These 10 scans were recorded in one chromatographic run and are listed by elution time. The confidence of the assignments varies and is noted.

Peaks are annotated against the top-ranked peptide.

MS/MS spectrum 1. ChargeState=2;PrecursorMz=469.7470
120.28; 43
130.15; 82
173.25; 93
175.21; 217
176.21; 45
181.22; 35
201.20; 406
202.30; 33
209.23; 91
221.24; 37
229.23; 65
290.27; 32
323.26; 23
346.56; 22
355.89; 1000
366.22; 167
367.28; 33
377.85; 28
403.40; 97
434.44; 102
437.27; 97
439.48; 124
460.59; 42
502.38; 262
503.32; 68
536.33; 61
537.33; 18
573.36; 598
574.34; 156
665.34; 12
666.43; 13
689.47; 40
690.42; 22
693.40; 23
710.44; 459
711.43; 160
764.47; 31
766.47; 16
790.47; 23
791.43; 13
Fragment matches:
m/z 175.21: y(1)+ +R
m/z 290.27: y(2)+ +D
m/z 403.40: y(3)+ +I
m/z 502.38: y(4)+ +V
m/z 573.36: y(5)+ +A
m/z 710.44: y(6)+ +H
m/z 355.89: y(6)++
m/z 229.23: b(2)+ +[Delta:H(2)C(2)]-AM
m/z 366.22: b(3)+ +H
m/z 437.27: b(4)+ +A
m/z 536.33: b(5)+ +V
m/z 764.47: b(7)+ +ID
m/z 693.40: y(6)-NH3+
m/z 201.20: a(2)+
m/z 367.28: b(3)+ iso1
m/z 503.32: y(4)+ iso1
m/z 537.33: b(5)+ iso1
m/z 574.34: y(5)+ iso1
m/z 711.43: y(6)+ iso1
Matches:
1. [Delta:H(2)C(2)]-AMHAVIDR: more likely than not
Measured neutral mass: 937.479 Da

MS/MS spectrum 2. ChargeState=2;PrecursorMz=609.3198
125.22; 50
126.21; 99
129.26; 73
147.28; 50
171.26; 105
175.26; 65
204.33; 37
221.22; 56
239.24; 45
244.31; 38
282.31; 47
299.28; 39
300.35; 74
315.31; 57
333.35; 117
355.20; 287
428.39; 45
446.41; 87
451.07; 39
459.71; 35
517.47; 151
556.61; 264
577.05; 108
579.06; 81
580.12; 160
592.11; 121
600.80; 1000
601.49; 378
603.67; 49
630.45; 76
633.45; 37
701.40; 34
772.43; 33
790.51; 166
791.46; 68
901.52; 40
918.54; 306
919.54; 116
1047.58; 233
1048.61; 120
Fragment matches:
m/z 175.26: y(1)+ +R
m/z 333.35: y(3)+ +GT
m/z 446.41: y(4)+ +L
m/z 517.47: y(5)+ +A
m/z 630.45: y(6)+ +L
m/z 790.51: y(7)+ +C[Carbamidomethyl]
m/z 918.54: y(8)+ +Q
m/z 1047.58: y(9)+ +E
m/z 171.26: b(1)+ +[Acetyl]-K
m/z 300.35: b(2)+ +E
m/z 701.40: b(5)+ +QC[Carbamidomethyl]L
m/z 772.43: b(6)+ +A
m/z 315.31: y(3)-H2O+
m/z 901.52: y(8)-NH3+
m/z 282.31: b(2)-H2O+
m/z 600.80: p-H2O++
m/z 791.46: y(7)+ iso1
m/z 919.54: y(8)+ iso1
m/z 1048.61: y(9)+ iso1
Matches:
1. [Acetyl]-KEQC[Carbamidomethyl]LALGTR: highly likely
Calculated monoisotopic mass: 1216.6234 Da | Backbone bonds with an ion: 8 of 9 | Measured neutral mass: 1216.625 Da

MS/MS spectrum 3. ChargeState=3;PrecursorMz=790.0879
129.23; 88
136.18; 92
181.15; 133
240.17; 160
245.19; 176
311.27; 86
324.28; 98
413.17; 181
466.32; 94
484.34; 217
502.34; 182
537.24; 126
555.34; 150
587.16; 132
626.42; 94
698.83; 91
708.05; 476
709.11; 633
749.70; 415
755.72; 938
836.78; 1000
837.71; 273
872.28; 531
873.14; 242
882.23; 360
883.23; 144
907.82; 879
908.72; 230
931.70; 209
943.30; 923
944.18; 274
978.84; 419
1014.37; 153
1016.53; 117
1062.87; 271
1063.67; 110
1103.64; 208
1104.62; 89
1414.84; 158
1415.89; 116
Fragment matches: -
Matches: unidentified
Measured neutral mass: 2367.242 Da

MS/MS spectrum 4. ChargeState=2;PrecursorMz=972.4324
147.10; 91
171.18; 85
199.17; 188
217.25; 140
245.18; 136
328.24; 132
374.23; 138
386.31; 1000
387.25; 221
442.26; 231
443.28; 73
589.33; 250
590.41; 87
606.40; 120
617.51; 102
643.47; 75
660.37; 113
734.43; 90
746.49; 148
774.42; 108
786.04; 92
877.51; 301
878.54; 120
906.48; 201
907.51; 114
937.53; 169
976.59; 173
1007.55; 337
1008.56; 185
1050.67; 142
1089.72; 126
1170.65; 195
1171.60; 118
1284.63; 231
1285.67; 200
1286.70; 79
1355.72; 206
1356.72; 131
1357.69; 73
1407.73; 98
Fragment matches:
m/z 386.31: y(4)+
m/z 606.40: y(6)+ +GY
m/z 734.43: y(7)+ +Q
m/z 906.48: y(9)+ +GD
m/z 1007.55: y(10)+ +T
m/z 1170.65: y(11)+ +Y
m/z 1284.63: y(12)+ +N
m/z 1355.72: y(13)+ +A
m/z 199.17: b(2)+ +[Delta:H(2)C(2)]-TA
m/z 328.24: b(3)+ +E
m/z 442.26: b(4)+ +N
m/z 589.33: b(5)+ +F
m/z 660.37: b(6)+ +A
m/z 774.42: b(7)+ +N
m/z 937.53: b(8)+ +Y
m/z 643.47: b(6)-NH3+
m/z 171.18: a(2)+
m/z 746.49: a(7)+
m/z 387.25: y(4)+ iso1
m/z 443.28: b(4)+ iso1
m/z 590.41: b(5)+ iso1
m/z 907.51: y(9)+ iso1
m/z 1008.56: y(10)+ iso1
m/z 1171.60: y(11)+ iso1
m/z 1285.67: y(12)+ iso1
m/z 1356.72: y(13)+ iso1
Matches:
1. [Delta:H(2)C(2)]-TAENFANYTGDQGYPGGR: highly likely
Calculated monoisotopic mass: 1942.8446 Da | Backbone bonds with an ion: 11 of 17 | Measured neutral mass: 1942.850 Da

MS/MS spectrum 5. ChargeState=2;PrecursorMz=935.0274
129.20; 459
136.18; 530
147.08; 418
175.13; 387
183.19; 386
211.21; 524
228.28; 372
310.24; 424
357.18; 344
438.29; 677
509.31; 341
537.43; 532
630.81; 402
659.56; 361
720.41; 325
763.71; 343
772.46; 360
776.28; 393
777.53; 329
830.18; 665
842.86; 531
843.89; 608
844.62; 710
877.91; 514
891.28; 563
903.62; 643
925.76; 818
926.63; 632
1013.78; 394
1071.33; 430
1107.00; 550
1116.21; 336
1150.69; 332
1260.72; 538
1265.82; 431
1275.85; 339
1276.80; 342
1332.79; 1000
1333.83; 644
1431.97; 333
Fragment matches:
m/z 147.08: y(1)+ +K
m/z 1275.85: y(11)+
m/z 1332.79: y(12)+ +G
m/z 1431.97: y(13)+ +V
m/z 830.18: y(15)++ +VQ
m/z 211.21: b(2)+ +PL
m/z 310.24: b(3)+ +V
m/z 438.29: b(4)+ +Q
m/z 537.43: b(5)+ +V
m/z 720.41: b(13)++
m/z 129.20: y(1)-H2O+
m/z 183.19: a(2)+
m/z 136.18: immonium Y
m/z 1276.80: y(11)+ iso1
m/z 1333.83: y(12)+ iso1
Matches:
1. PLVQVGPYDNLKDVALK: highly likely
Calculated monoisotopic mass: 1868.0407 Da | Backbone bonds with an ion: 7 of 16 | Measured neutral mass: 1868.040 Da

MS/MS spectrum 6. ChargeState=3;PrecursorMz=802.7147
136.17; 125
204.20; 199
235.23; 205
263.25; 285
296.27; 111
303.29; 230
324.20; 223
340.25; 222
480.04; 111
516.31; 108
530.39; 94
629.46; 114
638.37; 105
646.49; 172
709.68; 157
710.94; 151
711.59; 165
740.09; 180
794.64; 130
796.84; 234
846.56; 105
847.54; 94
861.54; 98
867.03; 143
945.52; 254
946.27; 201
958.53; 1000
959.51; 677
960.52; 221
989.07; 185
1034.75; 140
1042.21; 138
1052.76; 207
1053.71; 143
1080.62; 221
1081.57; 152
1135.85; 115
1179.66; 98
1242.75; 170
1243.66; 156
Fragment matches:
m/z 204.20: y(2)+ +GK
m/z 303.29: y(3)+ +V
m/z 638.37: y(6)+ +GYD
m/z 846.56: y(8)+ +HA
m/z 1080.62: y(10)+ +FS
m/z 1179.66: y(11)+ +V
m/z 740.09: y(13)++ +PW[Oxidation]
m/z 861.54: y(15)++ +NE
m/z 1042.21: y(18)++ +ITF
m/z 324.20: b(2)+ +HW
m/z 1052.76: b(17)++
m/z 296.27: a(2)+
m/z 796.84: p-H2O+++
m/z 136.17: immonium Y
m/z 1081.57: y(10)+ iso1
Matches:
1. HWITFNEPW[Oxidation]VFSHAGYDVGK: about even
2. HWITFNEP[Oxidation]WVFSHAGYDVGK: less likely
Measured neutral mass: 2405.122 Da

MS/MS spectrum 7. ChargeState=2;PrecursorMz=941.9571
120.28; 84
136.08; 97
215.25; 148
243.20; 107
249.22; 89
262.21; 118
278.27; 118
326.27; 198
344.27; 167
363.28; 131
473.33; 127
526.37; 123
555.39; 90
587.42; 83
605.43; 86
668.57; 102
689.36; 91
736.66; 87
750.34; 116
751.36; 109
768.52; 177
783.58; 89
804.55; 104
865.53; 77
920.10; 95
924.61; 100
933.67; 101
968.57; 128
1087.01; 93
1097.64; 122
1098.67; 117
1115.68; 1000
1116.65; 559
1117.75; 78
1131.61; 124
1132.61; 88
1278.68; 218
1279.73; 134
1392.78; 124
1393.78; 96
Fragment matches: -
Matches: not identified
Measured neutral mass: 1881.900 Da

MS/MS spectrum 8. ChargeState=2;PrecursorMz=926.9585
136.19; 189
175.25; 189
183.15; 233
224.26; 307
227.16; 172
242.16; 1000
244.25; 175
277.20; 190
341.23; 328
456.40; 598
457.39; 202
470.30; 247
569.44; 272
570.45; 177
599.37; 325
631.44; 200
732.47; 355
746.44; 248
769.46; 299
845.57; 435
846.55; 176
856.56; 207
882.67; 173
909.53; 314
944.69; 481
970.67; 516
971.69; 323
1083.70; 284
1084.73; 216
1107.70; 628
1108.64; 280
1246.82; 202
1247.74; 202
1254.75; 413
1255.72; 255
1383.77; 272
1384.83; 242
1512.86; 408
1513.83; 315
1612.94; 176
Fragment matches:
m/z 244.25: y(2)+ +PK
m/z 631.44: y(5)+ +WNS
m/z 732.47: y(6)+ +T
m/z 845.57: y(7)+ +I
m/z 944.69: y(8)+ +V
m/z 1107.70: y(9)+ +Y
m/z 1254.75: y(10)+ +F
m/z 1383.77: y(11)+ +E
m/z 1512.86: y(12)+ +E
m/z 242.16: b(2)+ +[Acetyl]-AQ
m/z 341.23: b(3)+ +V
m/z 470.30: b(4)+ +E
m/z 599.37: b(5)+ +E
m/z 746.44: b(6)+ +F
m/z 909.53: b(7)+ +Y
m/z 227.16: y(2)-NH3+
m/z 224.26: b(2)-H2O+
m/z 136.19: immonium Y
m/z 846.55: y(7)+ iso1
m/z 1108.64: y(9)+ iso1
m/z 1255.72: y(10)+ iso1
m/z 1384.83: y(11)+ iso1
m/z 1513.83: y(12)+ iso1
Matches:
1. [Acetyl]-AQVEEFYVITWNSPK: highly likely
Calculated monoisotopic mass: 1851.9043 Da | Backbone bonds with an ion: 10 of 14 | Measured neutral mass: 1851.902 Da

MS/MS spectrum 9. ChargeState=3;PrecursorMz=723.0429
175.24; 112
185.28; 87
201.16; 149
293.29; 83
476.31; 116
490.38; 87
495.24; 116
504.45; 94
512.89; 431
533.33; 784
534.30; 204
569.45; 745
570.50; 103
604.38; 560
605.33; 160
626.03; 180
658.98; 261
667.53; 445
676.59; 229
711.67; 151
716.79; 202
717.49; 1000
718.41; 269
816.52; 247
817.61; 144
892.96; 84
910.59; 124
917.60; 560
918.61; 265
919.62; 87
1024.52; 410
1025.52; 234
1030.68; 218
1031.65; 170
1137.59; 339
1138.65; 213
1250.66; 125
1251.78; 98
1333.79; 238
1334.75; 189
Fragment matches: -
Matches: none found
Measured neutral mass: 2166.107 Da

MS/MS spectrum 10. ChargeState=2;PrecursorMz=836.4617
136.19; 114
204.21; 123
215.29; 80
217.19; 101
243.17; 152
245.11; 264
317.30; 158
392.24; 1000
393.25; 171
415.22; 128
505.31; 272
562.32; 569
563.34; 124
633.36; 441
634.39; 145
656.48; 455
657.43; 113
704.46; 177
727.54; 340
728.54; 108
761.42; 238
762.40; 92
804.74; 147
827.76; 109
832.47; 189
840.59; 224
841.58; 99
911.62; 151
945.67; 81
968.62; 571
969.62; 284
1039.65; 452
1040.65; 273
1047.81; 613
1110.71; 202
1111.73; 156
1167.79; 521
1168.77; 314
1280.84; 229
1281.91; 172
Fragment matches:
m/z 204.21: y(2)+ +GK
m/z 317.30: y(3)+ +L
m/z 656.48: y(6)+ +PEI
m/z 727.54: y(7)+ +A
m/z 840.59: y(8)+ +I
m/z 911.62: y(9)+ +A
m/z 968.62: y(10)+ +G
m/z 1039.65: y(11)+ +A
m/z 1110.71: y(12)+ +A
m/z 1167.79: y(13)+ +G
m/z 1280.84: y(14)+ +L
m/z 245.11: b(2)+ +[Delta:H(2)C(2)]-FA
m/z 392.24: b(3)+ +M[Oxidation]
m/z 505.31: b(4)+ +L
m/z 562.32: b(5)+ +G
m/z 633.36: b(6)+ +A
m/z 704.46: b(7)+ +A
m/z 761.42: b(8)+ +G
m/z 832.47: b(9)+ +A
m/z 945.67: b(10)+ +I
m/z 217.19: a(2)+
m/z 827.76: p-H2O++
m/z 393.25: b(3)+ iso1
m/z 563.34: b(5)+ iso1
m/z 634.39: b(6)+ iso1
m/z 657.43: y(6)+ iso1
m/z 728.54: y(7)+ iso1
m/z 762.40: b(8)+ iso1
m/z 841.58: y(8)+ iso1
m/z 969.62: y(10)+ iso1
m/z 1040.65: y(11)+ iso1
m/z 1111.73: y(12)+ iso1
m/z 1168.77: y(13)+ iso1
m/z 1281.91: y(14)+ iso1
Matches:
1. [Delta:H(2)C(2)]-FAM[Oxidation]LGAAGAIAPEILGK: highly likely
Calculated monoisotopic mass: 1670.9066 Da | Backbone bonds with an ion: 12 of 16 | Measured neutral mass: 1670.909 Da

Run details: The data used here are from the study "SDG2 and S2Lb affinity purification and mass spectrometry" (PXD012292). The sample analysed here came from Arabidopsis thaliana. Affinity purification-mass spectrometry was used to identify proteins interacting with the Arabidopsis histone H3K4 methyltransferase SDG2 and the COMPASS-like subunit S2Lb. Immunoprecipitates from myc-SDG2 and S2Lb-GFP expressing seedlings were compared with wild-type seedling controls across biological replicates. The sample: material: seedlings; time: 10 days old. Digested with trypsin. Which instrument? Orbitrap Fusion. Expect fragment mass errors of up to 0.5 m/z.